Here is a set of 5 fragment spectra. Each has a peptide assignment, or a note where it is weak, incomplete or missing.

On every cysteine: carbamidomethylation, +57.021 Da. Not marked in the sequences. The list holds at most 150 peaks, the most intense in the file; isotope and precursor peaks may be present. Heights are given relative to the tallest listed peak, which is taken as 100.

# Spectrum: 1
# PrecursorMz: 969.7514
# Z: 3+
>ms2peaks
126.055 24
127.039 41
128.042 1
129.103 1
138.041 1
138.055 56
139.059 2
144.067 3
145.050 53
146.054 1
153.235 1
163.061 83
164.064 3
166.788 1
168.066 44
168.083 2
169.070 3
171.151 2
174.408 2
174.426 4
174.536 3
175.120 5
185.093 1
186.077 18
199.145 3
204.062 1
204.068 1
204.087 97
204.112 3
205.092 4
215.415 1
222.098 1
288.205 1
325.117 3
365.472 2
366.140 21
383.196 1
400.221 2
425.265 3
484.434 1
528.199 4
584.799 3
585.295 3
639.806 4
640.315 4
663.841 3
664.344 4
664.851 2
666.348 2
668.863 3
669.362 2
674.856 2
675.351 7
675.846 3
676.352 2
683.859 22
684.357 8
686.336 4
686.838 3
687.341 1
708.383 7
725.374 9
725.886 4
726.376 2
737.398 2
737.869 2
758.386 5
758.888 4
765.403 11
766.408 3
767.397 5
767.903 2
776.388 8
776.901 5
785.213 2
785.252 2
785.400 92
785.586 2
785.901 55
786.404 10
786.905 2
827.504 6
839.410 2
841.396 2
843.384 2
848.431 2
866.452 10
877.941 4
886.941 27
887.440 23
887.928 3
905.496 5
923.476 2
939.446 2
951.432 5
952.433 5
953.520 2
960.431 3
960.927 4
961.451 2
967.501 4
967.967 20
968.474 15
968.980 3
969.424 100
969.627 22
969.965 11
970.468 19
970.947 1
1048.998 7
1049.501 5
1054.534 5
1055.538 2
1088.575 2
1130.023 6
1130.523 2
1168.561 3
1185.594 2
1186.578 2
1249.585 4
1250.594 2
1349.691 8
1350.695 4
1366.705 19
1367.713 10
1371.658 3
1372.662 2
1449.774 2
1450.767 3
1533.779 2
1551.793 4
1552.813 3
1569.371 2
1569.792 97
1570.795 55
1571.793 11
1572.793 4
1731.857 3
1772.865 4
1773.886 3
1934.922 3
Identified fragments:
y1 +R: 175.12
y2 +L: 288.21
y3 +H: 425.27
y6 +PGE: 708.38
y7 +G: 765.40
y8 +T: 866.45
y9 +T: 967.50
y10 +S: 1054.53
y11^2+ +N: 584.80
b2 +VV: 199.15
b4 +NS: 400.22
b4-NH3: 383.20
a2: 171.15
oxonium HexNAc fragment: 138.06
oxonium HexNAc fragment: 144.07
oxonium HexNAc-2H2O: 168.07
oxonium HexNAc-H2O: 186.08
oxonium HexNAc: 204.09
oxonium HexHexNAc: 366.14
oxonium Hex2HexNAc: 528.20
Y0^2+: 683.86
Y1^2+: 785.40
Y2^2+: 886.94
Y3^2+: 967.97
Y4^2+: 1049.00
Y5^2+: 1130.02
Y0: 1366.71
Y1: 1569.79
Y2: 1772.87
Y3: 1934.92
oxonium HexNAc fragment isotope: 139.06
oxonium HexNAc-2H2O isotope: 169.07
oxonium HexNAc isotope: 205.09
Y0^2+ isotope: 684.36
y7 isotope: 766.41
Y1^2+ isotope: 785.90
Y1^2+ 2nd isotope: 786.40
Y1^2+ 3rd isotope: 786.91
Y2^2+ isotope: 887.44
Y3^2+ isotope: 968.47
Y3^2+ 2nd isotope: 968.98
Y4^2+ isotope: 1049.50
y10 isotope: 1055.54
Y5^2+ isotope: 1130.52
Y0 isotope: 1367.71
Y1 isotope: 1570.80
Y1 2nd isotope: 1571.79
Y1 3rd isotope: 1572.79
Best candidate: VVN[Glycan:HexNAc2Hex7]STTGPGEHLR - 90%
Elemental formula: C115H191N21O65
Calculated monoisotopic mass: 2906.2286 Da
Matched intensity: 58%
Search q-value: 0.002
From protein: Thrombospondin-1 (THBS1, P07996)

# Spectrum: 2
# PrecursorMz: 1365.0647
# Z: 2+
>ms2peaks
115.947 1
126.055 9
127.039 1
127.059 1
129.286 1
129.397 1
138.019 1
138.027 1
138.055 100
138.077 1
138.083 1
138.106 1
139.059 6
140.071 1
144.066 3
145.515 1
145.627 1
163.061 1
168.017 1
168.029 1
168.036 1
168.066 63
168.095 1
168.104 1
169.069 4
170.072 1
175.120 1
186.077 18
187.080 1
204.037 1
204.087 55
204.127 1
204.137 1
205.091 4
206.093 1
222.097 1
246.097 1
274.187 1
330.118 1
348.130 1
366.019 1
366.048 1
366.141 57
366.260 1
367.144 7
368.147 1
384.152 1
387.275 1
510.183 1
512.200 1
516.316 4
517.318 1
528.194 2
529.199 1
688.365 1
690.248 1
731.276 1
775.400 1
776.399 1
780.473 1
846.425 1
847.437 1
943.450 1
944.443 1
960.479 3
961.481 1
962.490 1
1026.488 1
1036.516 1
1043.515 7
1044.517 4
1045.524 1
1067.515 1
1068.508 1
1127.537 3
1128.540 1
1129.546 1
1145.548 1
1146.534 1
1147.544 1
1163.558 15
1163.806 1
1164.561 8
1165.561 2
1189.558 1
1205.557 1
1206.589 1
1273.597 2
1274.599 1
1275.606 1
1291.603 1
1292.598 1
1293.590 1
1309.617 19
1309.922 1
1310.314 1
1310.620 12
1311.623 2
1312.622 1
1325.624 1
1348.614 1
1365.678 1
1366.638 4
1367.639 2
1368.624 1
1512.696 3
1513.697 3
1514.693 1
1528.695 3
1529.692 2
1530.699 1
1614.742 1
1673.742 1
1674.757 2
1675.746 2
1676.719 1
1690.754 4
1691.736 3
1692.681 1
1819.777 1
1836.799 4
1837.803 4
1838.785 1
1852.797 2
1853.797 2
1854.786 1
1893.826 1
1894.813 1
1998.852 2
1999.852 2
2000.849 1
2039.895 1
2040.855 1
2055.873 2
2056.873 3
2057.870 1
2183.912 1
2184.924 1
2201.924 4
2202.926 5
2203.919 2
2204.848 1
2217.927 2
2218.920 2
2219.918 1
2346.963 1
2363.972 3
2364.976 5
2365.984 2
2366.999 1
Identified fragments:
y1 +R: 175.12
y4 +ELV: 516.32
oxonium HexNAc fragment: 138.06
oxonium HexNAc fragment: 144.07
oxonium HexNAc-2H2O: 168.07
oxonium HexNAc-H2O: 186.08
oxonium HexNAc: 204.09
oxonium HexHexNAc: 366.14
oxonium Hex2HexNAc: 528.19
Y0: 960.48
Y1: 1163.56
Y1+Fuc: 1309.62
Y2+Fuc: 1512.70
Y3: 1528.70
Y4: 1690.75
Y5: 1852.80
oxonium HexNAc-2H2O isotope: 169.07
oxonium HexNAc-2H2O 2nd isotope: 170.07
oxonium HexNAc-H2O isotope: 187.08
oxonium HexNAc isotope: 205.09
oxonium HexNAc 2nd isotope: 206.09
oxonium HexHexNAc isotope: 367.14
oxonium HexHexNAc 2nd isotope: 368.15
y4 isotope: 517.32
oxonium Hex2HexNAc isotope: 529.20
Y0 isotope: 961.48
Y0 2nd isotope: 962.49
Y1 isotope: 1164.56
Y1 2nd isotope: 1165.56
Y1+Fuc isotope: 1310.62
Y1+Fuc 2nd isotope: 1311.62
Y1+Fuc 3rd isotope: 1312.62
Y2+Fuc isotope: 1513.70
Y2+Fuc 2nd isotope: 1514.69
Y3 isotope: 1529.69
Y3 2nd isotope: 1530.70
Y5 isotope: 1853.80
Y5 2nd isotope: 1854.79
Best candidate: N[Glycan:HexNAc4Hex5Fuc1]ASGDELVR - 90%
Elemental formula: C106H177N17O65
Calculated monoisotopic mass: 2728.1067 Da
Matched intensity: 76%
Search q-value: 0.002
From protein: Laminin subunit alpha-3 (LAMA3, Q16787)

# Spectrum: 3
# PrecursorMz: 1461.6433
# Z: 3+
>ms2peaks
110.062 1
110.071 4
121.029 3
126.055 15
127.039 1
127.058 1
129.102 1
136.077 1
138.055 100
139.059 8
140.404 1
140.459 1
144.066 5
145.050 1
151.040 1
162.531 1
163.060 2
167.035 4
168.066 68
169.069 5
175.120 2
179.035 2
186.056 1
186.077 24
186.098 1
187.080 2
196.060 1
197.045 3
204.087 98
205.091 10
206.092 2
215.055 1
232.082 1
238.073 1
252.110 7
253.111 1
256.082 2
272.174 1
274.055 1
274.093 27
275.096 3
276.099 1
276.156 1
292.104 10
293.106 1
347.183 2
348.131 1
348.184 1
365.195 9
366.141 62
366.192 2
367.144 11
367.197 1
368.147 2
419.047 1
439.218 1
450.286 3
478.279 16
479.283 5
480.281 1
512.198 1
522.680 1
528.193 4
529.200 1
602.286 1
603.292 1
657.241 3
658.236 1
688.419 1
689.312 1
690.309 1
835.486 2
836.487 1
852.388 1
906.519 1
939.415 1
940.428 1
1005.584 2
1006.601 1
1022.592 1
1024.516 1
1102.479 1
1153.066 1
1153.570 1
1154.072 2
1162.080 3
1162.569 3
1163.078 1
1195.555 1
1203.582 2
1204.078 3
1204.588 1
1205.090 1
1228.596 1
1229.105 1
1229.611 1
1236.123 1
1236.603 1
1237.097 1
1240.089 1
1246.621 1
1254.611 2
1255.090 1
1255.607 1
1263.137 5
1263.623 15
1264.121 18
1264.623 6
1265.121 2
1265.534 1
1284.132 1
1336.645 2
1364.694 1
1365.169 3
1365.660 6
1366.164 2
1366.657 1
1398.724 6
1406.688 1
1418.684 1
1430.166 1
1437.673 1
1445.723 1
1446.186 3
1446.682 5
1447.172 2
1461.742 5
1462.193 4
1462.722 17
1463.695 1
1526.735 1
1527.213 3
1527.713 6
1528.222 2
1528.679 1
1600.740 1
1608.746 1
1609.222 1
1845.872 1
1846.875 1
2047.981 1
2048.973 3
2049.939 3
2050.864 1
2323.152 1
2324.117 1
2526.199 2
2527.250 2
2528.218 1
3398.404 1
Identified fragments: -
Best candidate: no peptide assigned

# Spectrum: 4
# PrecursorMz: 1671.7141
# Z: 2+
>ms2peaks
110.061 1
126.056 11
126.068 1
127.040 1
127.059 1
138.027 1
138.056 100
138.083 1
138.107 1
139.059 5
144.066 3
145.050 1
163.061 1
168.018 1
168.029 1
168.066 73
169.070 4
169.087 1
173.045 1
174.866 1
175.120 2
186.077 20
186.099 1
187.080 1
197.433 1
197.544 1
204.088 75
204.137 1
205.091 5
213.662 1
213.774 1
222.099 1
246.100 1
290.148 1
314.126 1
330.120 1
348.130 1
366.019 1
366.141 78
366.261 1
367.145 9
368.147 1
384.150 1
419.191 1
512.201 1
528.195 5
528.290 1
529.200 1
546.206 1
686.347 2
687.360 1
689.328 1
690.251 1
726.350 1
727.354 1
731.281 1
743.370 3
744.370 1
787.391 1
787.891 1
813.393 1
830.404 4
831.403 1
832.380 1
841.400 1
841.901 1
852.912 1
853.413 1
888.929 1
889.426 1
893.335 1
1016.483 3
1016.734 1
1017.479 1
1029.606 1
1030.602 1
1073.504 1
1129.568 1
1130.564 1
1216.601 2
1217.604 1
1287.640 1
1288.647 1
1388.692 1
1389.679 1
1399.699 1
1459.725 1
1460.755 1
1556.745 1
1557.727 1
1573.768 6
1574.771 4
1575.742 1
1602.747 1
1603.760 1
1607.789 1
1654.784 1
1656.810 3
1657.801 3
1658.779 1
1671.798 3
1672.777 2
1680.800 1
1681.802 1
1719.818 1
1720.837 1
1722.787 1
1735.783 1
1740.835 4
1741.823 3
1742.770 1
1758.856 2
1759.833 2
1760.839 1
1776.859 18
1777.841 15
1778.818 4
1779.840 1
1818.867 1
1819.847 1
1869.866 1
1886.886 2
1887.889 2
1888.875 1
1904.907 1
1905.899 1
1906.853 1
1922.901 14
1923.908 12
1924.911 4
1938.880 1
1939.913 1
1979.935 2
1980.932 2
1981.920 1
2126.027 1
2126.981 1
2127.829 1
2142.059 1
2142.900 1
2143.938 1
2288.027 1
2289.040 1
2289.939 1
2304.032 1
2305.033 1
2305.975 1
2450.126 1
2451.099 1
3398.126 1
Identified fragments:
y1 +R: 175.12
y2 +D: 290.15
y6: 686.35
y7 +G: 743.37
y8 +S: 830.40
y9 +W: 1016.48
y11 +SL: 1216.60
y12 +A: 1287.64
y13 +T: 1388.69
oxonium HexNAc fragment: 138.06
oxonium HexNAc fragment: 144.07
oxonium HexNAc-2H2O: 168.07
oxonium HexNAc-H2O: 186.08
oxonium HexNAc: 204.09
oxonium HexHexNAc: 366.14
oxonium HexHexNAcFuc: 512.20
oxonium Hex2HexNAc: 528.20
Y0: 1573.77
Y1: 1776.86
Y1+Fuc: 1922.90
Y2: 1979.94
oxonium HexNAc fragment isotope: 139.06
oxonium HexNAc-2H2O isotope: 169.07
oxonium HexNAc-H2O isotope: 187.08
oxonium HexNAc isotope: 205.09
oxonium HexHexNAc isotope: 367.15
oxonium HexHexNAc 2nd isotope: 368.15
oxonium Hex2HexNAc isotope: 529.20
y7 isotope: 744.37
y8 isotope: 831.40
y9 isotope: 1017.48
y11 isotope: 1217.60
y12 isotope: 1288.65
Y0 isotope: 1574.77
Y1+Fuc isotope: 1923.91
Y1+Fuc 2nd isotope: 1924.91
Y2 isotope: 1980.93
Y2 2nd isotope: 1981.92
Best candidate: N[Glycan:HexNAc4Hex5Fuc1]ATASLWSGPGLEDR - 90%
Elemental formula: C135H216N24O73
Calculated monoisotopic mass: 3341.3928 Da
Matched intensity: 81%
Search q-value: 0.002
From protein: Laminin subunit beta-3 (LAMB3, Q13751)

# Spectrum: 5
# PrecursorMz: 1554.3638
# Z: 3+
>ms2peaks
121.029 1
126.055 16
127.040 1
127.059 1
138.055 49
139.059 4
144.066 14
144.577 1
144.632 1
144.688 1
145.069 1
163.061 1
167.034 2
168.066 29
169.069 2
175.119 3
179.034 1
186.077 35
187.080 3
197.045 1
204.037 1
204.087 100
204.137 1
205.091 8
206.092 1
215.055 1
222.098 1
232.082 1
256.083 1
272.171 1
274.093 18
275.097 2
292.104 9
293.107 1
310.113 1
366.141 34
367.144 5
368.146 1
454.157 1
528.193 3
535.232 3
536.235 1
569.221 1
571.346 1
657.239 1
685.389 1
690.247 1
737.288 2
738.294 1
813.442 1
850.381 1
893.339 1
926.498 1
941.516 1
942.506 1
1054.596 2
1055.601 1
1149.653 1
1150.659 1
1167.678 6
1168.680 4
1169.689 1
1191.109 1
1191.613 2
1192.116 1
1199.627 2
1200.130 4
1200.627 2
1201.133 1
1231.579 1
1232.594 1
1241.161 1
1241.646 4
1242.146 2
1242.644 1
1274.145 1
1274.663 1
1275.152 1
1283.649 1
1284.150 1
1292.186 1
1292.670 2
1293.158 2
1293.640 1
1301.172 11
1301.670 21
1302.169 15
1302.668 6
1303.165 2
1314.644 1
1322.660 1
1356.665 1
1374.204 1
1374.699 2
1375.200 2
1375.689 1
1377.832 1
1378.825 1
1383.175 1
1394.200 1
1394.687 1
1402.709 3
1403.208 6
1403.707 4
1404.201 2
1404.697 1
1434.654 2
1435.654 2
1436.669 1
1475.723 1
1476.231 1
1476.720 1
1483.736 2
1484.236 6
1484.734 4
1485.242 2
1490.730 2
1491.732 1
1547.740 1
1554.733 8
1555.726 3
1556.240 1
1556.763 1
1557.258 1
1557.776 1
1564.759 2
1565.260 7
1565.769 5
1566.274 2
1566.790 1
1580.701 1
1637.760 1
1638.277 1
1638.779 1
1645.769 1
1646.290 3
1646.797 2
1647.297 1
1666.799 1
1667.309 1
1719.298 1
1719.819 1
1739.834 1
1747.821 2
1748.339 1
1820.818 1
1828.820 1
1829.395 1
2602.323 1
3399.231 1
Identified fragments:
y1 +R: 175.12
y4 +NMD: 535.23
y6 +SD: 737.29
b8: 941.52
b9 +L: 1054.60
b10 +L: 1167.68
oxonium HexNAc fragment: 138.06
oxonium HexNAc fragment: 144.07
oxonium HexNAc-2H2O: 168.07
oxonium HexNAc-H2O: 186.08
oxonium HexNAc: 204.09
oxonium NeuAc-H2O: 274.09
oxonium NeuAc: 292.10
oxonium HexHexNAc: 366.14
oxonium Hex2HexNAc: 528.19
Y0^2+: 1199.63
Y1^2+: 1301.17
Y1+Fuc^2+: 1374.20
Y2^2+: 1402.71
Y3^2+: 1483.74
Y4^2+: 1564.76
oxonium HexNAc fragment isotope: 139.06
oxonium HexNAc-2H2O isotope: 169.07
oxonium HexNAc-H2O isotope: 187.08
oxonium HexNAc isotope: 205.09
oxonium HexNAc 2nd isotope: 206.09
oxonium NeuAc-H2O isotope: 275.10
oxonium NeuAc isotope: 293.11
oxonium HexHexNAc isotope: 367.14
oxonium HexHexNAc 2nd isotope: 368.15
y4 isotope: 536.24
y6 isotope: 738.29
b9 isotope: 1055.60
b10 isotope: 1168.68
b10 2nd isotope: 1169.69
Y0^2+ isotope: 1200.13
Y0^2+ 2nd isotope: 1200.63
Y0^2+ 3rd isotope: 1201.13
Y1^2+ isotope: 1301.67
Y1^2+ 2nd isotope: 1302.17
Y1^2+ 3rd isotope: 1302.67
Y1+Fuc^2+ isotope: 1374.70
Y1+Fuc^2+ 2nd isotope: 1375.20
Y2^2+ isotope: 1403.21
Y2^2+ 2nd isotope: 1403.71
Y2^2+ 3rd isotope: 1404.20
Y3^2+ isotope: 1484.24
Y3^2+ 2nd isotope: 1484.73
Y3^2+ 3rd isotope: 1485.24
Y4^2+ isotope: 1565.26
Y4^2+ 2nd isotope: 1565.77
Y4^2+ 3rd isotope: 1566.27
Best candidate: KIESINQQLLPLGN[Glycan:HexNAc5Hex5Fuc1NeuAc1]ISDNMDR - 90%
Elemental formula: C188H314N36O97S
Calculated monoisotopic mass: 4660.0465 Da
Matched intensity: 80%
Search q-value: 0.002
From protein: Laminin subunit alpha-3 (LAMA3, Q16787)

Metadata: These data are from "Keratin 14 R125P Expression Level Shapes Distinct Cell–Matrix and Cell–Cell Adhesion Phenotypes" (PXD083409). Taxon: Homo sapiens. The study asks how the expression level of the dominant keratin 14 R125P mutation, which causes epidermolysis bullosa simplex, reshapes the adhesome and matrisome. Integrin adhesion complexes were isolated from isogenic human keratinocyte lines expressing defined ratios of wild-type and mutant K14 and quantified by label-free spectral-count proteomics. Proteolysis: trypsin. Data were collected on Q Exactive HF.